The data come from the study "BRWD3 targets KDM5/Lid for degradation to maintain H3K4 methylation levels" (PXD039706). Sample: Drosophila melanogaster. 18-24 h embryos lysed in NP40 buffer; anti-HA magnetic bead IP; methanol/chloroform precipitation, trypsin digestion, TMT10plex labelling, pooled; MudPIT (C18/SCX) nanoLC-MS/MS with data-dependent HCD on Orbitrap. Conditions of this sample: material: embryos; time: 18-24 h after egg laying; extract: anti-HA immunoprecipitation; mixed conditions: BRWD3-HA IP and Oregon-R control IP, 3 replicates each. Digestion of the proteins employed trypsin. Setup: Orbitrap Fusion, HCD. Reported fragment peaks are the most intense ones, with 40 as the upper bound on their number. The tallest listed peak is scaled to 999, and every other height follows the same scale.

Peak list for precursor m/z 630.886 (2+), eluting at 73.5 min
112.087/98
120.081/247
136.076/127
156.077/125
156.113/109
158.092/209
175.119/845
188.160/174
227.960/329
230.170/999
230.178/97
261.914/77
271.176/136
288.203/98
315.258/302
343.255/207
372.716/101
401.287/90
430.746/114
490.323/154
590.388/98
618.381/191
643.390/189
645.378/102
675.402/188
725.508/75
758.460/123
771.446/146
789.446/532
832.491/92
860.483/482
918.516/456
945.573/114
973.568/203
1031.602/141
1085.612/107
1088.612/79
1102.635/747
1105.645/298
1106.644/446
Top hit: (+229.16)-LFQGNALLR 99%
PTMs: a TMT 6/10/11-plex tag on the N-terminus; Calculated mass: 1259.7553 Da; Explained intensity: 64%; Measured neutral mass: 1259.757 Da
Ions assigned: y1 at 175.119; y2 at 288.203; y3 at 401.287; y6 at 643.390; y7 at 771.446; y8 at 918.516; b1 at 343.255; b2 at 490.323; b3 at 618.381; b4 at 675.402; b5 at 789.446; b6 at 860.483; b7 at 973.568; y1-NH3 at 158.092; y2-NH3 at 271.176; a1 at 315.258; a3 at 590.388; a6 at 832.491; a7 at 945.573; immonium R-NH3 at 112.087; immonium F at 120.081; cleaved tag at 230.170